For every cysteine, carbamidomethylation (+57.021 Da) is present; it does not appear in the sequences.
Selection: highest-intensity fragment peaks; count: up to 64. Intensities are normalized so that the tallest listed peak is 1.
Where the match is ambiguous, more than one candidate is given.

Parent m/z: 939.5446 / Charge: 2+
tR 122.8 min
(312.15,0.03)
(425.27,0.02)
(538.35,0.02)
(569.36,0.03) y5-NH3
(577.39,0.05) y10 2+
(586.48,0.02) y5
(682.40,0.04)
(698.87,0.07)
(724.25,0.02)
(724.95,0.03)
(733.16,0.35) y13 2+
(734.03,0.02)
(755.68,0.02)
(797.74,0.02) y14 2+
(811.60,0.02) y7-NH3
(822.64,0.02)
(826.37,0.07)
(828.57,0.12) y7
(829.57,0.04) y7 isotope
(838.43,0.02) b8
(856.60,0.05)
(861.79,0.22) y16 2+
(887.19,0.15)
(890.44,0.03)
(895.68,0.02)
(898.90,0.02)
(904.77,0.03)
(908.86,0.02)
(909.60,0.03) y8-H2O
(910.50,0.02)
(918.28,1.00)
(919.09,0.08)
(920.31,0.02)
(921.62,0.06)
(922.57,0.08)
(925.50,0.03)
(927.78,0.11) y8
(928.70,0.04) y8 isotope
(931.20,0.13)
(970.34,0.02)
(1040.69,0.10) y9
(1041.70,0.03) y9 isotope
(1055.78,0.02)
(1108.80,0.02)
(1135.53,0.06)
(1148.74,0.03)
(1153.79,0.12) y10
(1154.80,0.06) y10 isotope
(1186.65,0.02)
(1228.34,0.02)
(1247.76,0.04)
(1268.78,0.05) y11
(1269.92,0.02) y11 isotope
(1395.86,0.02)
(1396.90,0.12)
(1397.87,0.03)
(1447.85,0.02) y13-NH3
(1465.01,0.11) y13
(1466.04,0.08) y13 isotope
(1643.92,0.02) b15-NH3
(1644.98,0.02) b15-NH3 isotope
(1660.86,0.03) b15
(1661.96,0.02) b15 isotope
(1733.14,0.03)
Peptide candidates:
1. (+43.01)-LAGEPVDILVNQRIVAK | 90%
Elemental formula: C83H144N24O25 | Explained intensity: 41% | Bonds covered: 10 of 16 | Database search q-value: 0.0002 | Protein match: Flagellar motor switch phosphatase FliY (fliY, P24073) | Residues: 334-350 | Protein's organism: Bacillus subtilis | Order taken from the database: A2-G3, P5-V6, N11-Q12, R13-V15, A16-K17

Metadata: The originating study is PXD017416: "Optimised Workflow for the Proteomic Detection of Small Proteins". Sample origin: Bacillus subtilis subsp. subtilis str. 168. Experimental condition: strain: 168 trp+; material: cells; extract: Lys-C digest; method: LTQ Orbitrap Elite, CID. Fragmentation type: CID. Fragments were measured at unit resolution, so match them within 0.5 m/z.